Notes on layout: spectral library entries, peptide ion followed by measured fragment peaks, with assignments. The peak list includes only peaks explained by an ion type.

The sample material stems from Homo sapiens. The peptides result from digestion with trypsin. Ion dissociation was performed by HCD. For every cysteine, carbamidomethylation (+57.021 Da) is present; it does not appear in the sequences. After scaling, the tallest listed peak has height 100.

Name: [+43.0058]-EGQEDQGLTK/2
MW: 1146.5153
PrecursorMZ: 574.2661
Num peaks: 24
84.045 16 Imm-E-H2O
84.081 14 Imm-K-NH3
86.097 100 Imm-L/I
101.071 16 Imm-Q
102.055 38 Imm-E
129.102 36 y1-H2O+
130.086 12 y1-NH3+
145.061 56 a1+
147.113 40 y1+
173.056 77 b1+
186.088 18 GQ internal
230.077 16 b2+
248.160 38 y2+
297.120 17 GQE-H2O internal
315.130 5 GQE internal
361.246 5 y3+
418.267 20 y4+
450.725 11 y8-H2O++
546.322 16 y5+
661.351 33 y6+
772.384 10 y7-H2O+
790.391 51 y7+
901.418 5 y8-NH3+
975.472 55 y9+
Confidence: 99%

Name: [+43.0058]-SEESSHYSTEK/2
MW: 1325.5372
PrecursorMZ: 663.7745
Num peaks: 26
102.056 41 Imm-E
110.072 37 Imm-H
129.103 51 y1-H2O+
130.086 9 y1-NH3+
131.045 14 b1+
147.112 70 y1+
189.087 12 ST internal
217.082 55 ES internal
242.077 34 b2-H2O+
258.144 16 y2-H2O+
260.088 31 b2+
328.113 10 EES-H2O internal
346.125 11 EES internal
377.204 12 y3+
389.132 12 b3+
464.237 39 y4+
469.713 9 y8++
534.235 15 y9++
589.758 12 y10-H2O++
598.753 18 y10++
627.295 43 y5+
655.258 100 precursor-NH3++
764.353 16 y6+
851.382 38 y7+
938.415 73 y8+
1067.451 42 y9+
Confidence: 99%

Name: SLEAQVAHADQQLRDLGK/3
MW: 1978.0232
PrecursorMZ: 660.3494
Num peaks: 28
147.113 18 y1+
173.129 100 a2+
200.103 6 AQ internal
201.124 41 b2+
204.135 11 y2+
311.135 9 EAQ-H2O internal
317.217 14 y3+
329.145 7 EAQ internal
330.167 15 b3+
401.203 7 b4+
640.840 22 y11++
667.355 7 y12-H2O++
676.357 31 y12++
725.887 18 y13++
726.395 18 y13++ iso1
781.407 15 y14-NH3++
789.924 11 y14++
790.420 12 y14++ iso1
816.931 9 y15-NH3++
825.441 50 y15++
831.919 10 b15++
880.961 20 y16-H2O++
889.964 71 y16++
957.553 17 y8+
1072.578 15 y9+
1143.612 19 y10+
1280.670 14 y11+
1351.706 13 y12+
Confidence: 99%

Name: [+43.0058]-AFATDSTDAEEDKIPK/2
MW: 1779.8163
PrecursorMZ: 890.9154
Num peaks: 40
120.081 94 Imm-F
129.102 17 y1-H2O+
130.086 5 y1-NH3+
147.113 10 y1+
173.092 6 AT internal
191.118 19 FA-CO internal
217.082 6 TD internal
219.113 25 FA internal
226.155 14 y2-H2O+
234.123 8 a2+
244.129 7 DK internal
244.165 95 y2+
262.118 100 b2+
270.108 4 ATD-H2O internal
286.103 4 TDS-H2O internal
288.119 4 ATD internal
302.150 5 FAT-H2O internal
304.114 6 TDS internal
320.160 11 FAT internal
333.156 47 b3+
355.161 5 EDK-H2O internal
357.249 11 y3+
373.171 8 EDK internal
375.150 6 ATDS internal
416.192 5 b4-H2O+
434.203 10 b4+
435.186 7 FATD internal
445.156 7 DAEE internal
485.344 13 y4+
486.255 6 EDKI internal
616.800 4 y11++
729.414 7 y6+
751.349 4 y14-H2O++
760.354 4 y14++
929.493 12 y8+
1044.520 11 y9+
1145.564 13 y10+
1232.600 16 y11+
1347.626 17 y12+
1448.673 18 y13+
Confidence: 99%